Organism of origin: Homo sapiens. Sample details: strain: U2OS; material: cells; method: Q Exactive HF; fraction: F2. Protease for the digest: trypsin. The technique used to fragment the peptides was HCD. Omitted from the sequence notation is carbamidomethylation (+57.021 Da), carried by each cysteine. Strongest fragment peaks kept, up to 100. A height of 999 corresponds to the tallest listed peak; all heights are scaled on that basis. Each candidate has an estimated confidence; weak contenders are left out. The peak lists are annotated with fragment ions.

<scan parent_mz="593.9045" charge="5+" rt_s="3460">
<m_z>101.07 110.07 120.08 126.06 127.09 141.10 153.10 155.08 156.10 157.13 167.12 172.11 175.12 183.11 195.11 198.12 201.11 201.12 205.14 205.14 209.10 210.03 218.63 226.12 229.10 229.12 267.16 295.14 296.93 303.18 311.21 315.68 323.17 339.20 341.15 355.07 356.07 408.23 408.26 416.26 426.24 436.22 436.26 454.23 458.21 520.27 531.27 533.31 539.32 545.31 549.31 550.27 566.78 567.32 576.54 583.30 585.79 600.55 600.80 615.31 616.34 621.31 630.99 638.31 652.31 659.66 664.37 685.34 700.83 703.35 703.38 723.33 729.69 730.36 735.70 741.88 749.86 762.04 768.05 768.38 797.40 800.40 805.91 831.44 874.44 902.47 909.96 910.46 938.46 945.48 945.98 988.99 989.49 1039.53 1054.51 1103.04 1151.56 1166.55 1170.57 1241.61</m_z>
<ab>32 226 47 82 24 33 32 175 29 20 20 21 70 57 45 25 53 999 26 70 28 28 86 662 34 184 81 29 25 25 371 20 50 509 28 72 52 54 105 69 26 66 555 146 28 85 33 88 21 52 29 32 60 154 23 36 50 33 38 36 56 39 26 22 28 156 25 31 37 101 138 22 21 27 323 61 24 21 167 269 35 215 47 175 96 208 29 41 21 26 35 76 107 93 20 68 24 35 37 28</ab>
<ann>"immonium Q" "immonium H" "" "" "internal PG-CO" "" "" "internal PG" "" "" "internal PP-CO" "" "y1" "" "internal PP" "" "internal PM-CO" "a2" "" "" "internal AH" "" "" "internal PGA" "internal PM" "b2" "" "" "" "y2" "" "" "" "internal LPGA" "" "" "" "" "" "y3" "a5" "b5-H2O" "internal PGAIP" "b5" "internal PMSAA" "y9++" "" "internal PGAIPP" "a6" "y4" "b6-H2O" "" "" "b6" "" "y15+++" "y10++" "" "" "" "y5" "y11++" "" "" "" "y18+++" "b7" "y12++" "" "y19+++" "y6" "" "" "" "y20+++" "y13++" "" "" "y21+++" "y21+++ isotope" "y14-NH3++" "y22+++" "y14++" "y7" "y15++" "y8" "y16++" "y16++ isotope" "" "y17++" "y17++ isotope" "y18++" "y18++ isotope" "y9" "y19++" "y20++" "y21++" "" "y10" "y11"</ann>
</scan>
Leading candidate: DLPGAIPPPMSAAHQLQAMHAQSAELQR
Probability correct: 99%
PTMs: none; Formula: C127H205N39O39S2; Monoisotopic mass: 2964.4698 Da; Bond coverage: 24 of 27; From protein: Arginine-glutamic acid dipeptide repeats protein (RERE, Q9P2R6); Protein positions: 1502-1529; Organism: Homo sapiens